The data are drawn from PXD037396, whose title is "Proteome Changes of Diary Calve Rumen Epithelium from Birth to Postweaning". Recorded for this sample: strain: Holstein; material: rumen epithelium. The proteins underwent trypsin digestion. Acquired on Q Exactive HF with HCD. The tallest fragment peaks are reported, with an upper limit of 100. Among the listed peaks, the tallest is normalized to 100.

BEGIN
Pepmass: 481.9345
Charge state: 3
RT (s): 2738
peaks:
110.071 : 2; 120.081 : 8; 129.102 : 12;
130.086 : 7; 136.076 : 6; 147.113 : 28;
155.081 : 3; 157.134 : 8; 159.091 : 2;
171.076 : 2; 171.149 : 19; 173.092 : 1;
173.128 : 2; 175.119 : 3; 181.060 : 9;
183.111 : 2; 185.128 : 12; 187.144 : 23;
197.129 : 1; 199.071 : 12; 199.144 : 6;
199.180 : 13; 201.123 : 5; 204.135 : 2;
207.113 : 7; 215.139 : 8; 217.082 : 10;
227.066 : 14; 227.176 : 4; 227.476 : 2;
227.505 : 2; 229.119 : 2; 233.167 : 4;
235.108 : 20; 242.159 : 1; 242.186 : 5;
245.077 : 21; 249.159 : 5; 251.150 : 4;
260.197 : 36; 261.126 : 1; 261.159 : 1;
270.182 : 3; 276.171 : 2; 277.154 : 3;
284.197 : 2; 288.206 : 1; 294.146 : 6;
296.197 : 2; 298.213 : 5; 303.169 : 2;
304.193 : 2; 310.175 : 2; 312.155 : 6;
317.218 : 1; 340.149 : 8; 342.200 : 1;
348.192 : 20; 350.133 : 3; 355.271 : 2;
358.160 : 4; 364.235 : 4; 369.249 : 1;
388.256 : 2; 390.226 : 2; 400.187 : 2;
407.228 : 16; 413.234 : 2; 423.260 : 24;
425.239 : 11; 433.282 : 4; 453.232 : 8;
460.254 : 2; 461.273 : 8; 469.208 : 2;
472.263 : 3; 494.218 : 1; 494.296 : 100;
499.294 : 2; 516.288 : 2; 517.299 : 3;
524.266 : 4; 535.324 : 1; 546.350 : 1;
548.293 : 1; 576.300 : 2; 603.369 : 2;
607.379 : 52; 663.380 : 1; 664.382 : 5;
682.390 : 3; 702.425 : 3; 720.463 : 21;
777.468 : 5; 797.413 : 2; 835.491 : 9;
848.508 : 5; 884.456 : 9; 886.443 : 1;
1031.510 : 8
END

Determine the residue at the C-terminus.
Lysine (K)

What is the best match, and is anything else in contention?
- VVTLFSDFKPYK	0.99

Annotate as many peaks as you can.
147.11 y1 +K | 310.18 y2 +Y | 407.23 y3 +P | 535.32 y4 +K | 682.39 y5 +F | 797.41 y6 +D | 884.46 y7 +S | 1031.51 y8 +F | 199.14 b2 +VV | 129.10 y1-H2O | 130.09 y1-NH3 | 171.15 a2 | 120.08 imm. F | 136.08 imm. Y
Probably co-isolated: LALFQAIGK (2+), giving 185.13 b2 | 204.14 y2 | 298.21 b3 | 317.22 y3 | 388.26 y4 | 663.38 y6